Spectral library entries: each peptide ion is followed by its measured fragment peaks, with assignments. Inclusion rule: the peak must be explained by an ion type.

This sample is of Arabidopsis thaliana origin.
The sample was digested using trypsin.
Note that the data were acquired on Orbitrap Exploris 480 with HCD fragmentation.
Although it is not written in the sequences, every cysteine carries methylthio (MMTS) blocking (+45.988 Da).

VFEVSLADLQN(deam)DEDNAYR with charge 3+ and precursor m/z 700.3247
120.081: 44 "imm(F)"
136.076: 15 "imm(Y)"
173.129: 15 "internal-SL-CO"
175.120: 15 "y1"
187.072: 8 "internal-AD"
201.124: 35 "internal-SL"
219.150: 47 "a2"
229.119: 14 "internal-EV"
242.151: 10 "internal-LQ"
245.077: 7 "internal-DE"
247.145: 31 "b2"
277.119: 15 "internal-FE"
300.157: 10 "internal-LAD"
360.105: 6 "internal-N(deam)DE"
376.187: 37 "b3"
387.191: 6 "internal-SLAD"
409.222: 11 "y3"
475.256: 11 "b4"
523.265: 33 "y4"
554.222: 19 "y9-H2O^2+"
638.293: 22 "y5"
767.333: 31 "y6"
861.444: 7 "b8"
882.363: 25 "y7"
980.364: 15 "y8-NH3"
997.389: 100 "y8"
1107.445: 10 "y9-H2O"
1108.416: 30 "y9-NH3"
1125.454: 24 "y9"
1238.535: 13 "y10"
1353.561: 9 "y11"
Confidence: near certain